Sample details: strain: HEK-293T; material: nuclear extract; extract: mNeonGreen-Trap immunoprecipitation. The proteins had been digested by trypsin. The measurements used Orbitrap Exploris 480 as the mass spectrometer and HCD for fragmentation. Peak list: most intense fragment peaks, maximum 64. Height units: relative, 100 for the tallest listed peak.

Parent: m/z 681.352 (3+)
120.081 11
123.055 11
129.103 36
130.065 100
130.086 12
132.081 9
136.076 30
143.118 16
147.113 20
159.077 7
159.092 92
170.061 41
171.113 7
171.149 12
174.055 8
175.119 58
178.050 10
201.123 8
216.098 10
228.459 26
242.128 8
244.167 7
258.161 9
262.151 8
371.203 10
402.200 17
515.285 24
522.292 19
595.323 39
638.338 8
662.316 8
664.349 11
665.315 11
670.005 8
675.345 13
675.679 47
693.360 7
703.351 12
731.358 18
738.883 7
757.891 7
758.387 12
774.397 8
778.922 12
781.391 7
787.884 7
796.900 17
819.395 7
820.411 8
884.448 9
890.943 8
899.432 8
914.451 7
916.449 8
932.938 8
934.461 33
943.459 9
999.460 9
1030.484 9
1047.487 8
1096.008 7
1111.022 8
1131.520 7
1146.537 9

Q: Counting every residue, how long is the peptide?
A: It has 16 residues.

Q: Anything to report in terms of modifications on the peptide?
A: No, there is none to report.

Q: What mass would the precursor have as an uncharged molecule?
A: Take the m/z, subtract 1.00728, multiply what remains by 3, and you get 2041.034 Da.

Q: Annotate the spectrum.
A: 136.076: immonium Y; 175.119: y1; 522.292: y8²⁺; 595.323: y14³⁺; 638.338: y15³⁺; 675.345: prec-H2O³⁺; 675.679: prec-NH3³⁺; 693.360: y11²⁺; 703.351: y5; 738.883: b12²⁺; 757.891: y12²⁺; 758.387: y12²⁺ iso1; 774.397: y6; 820.411: b13²⁺; 884.448: b7; 934.461: b15²⁺; 999.460: b8

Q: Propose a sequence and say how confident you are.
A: EELRELNDRLAHYIDR
Reliability: confident, 99%